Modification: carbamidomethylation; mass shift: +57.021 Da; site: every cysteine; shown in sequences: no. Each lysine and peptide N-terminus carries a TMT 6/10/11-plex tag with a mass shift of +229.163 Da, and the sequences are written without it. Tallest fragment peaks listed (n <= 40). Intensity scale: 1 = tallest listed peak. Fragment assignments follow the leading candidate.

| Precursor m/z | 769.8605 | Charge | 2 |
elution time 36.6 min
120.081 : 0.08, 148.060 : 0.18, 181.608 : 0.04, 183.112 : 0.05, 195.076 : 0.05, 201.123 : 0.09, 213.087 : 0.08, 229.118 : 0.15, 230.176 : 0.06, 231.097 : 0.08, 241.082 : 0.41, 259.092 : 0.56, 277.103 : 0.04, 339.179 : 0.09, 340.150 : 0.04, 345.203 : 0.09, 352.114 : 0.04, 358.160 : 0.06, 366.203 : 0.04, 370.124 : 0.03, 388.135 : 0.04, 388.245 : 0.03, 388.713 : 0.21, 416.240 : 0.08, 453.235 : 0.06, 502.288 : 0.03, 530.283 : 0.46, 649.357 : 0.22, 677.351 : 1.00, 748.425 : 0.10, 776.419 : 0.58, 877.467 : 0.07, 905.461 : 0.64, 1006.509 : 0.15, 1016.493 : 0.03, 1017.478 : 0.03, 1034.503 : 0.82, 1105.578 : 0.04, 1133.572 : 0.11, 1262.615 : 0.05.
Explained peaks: 148.060 (y1 +E); 277.103 (y2 +E); 345.203 (b1 +D); 416.240 (b2 +A); 530.283 (b3 +N); 677.351 (b4 +F); 776.419 (b5 +V); 905.461 (b6 +E); 1034.503 (b7 +E); 1133.572 (b8 +V); 1262.615 (b9 +E); 259.092 (y2-18); 388.135 (y3-18); 1016.493 (b7-18); 1017.478 (b7-17); 388.245 (a2); 502.288 (a3); 649.357 (a4); 748.425 (a5); 877.467 (a6); 1006.509 (a7); 1105.578 (a8); 201.123 (internal VE-28); 229.118 (internal VE); 340.150 (internal VEE-18); 358.160 (internal VEE); 120.081 (imm. F)
Potential peptides: {"DANFVEEVEEE": 0.99}
Mods: only the fixed ones
Theoretical neutral mass: 1537.6987 Da
Mass error: +5.0 ppm
Backbone bonds with an ion: 10 of 10
Taxon: Escherichia coli
Observed mass: 1537.706 Da

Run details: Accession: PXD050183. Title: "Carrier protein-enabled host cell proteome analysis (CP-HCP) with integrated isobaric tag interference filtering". Derived from Escherichia coli. The sample: strain: DH5-alpha; material: cell lysate digest; medium: LB broth. Protease for the digest: trypsin. Tandem mass spectra were obtained on Orbitrap Fusion by means of HCD fragmentation.